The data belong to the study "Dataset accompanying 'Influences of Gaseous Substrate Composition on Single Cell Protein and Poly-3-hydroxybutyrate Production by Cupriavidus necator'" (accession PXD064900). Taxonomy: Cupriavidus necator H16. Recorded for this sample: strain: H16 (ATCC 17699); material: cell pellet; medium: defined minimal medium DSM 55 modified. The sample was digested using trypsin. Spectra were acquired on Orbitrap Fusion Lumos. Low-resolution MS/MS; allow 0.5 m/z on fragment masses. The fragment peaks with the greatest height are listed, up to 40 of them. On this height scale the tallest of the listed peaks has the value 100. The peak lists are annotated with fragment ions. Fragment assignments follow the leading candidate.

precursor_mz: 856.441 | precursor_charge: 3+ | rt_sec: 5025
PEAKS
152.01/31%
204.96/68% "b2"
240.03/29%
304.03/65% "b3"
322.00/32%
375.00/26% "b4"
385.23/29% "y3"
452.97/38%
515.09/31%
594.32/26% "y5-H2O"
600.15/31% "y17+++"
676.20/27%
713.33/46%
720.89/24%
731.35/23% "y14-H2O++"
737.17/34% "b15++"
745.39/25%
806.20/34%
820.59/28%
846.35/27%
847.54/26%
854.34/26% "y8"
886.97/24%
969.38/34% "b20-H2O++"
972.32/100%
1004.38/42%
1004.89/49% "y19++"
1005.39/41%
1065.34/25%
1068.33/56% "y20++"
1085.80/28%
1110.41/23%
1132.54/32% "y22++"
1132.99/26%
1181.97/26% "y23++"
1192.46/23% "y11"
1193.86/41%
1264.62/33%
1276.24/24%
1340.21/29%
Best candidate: GM(ox)VAGQPLM(ox)NGSEAPIKAGNNLPIR
Probability: 0.90
Modifications: oxidation on M2 and oxidation on M9 | Formula: C108H183N33O35S2 | Calculated monoisotopic mass: 2566.2996 Da | Share of listed intensity explained: 40% | Bonds covered: 10 of 24 | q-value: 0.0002 | Source protein: Large ribosomal subunit protein uL2 (rplB, Q0K622) | Species: Cupriavidus necator | Order taken from the database: G1-M2, P7-L8, M9-A14, I16-K17, A18-L22, P23-R25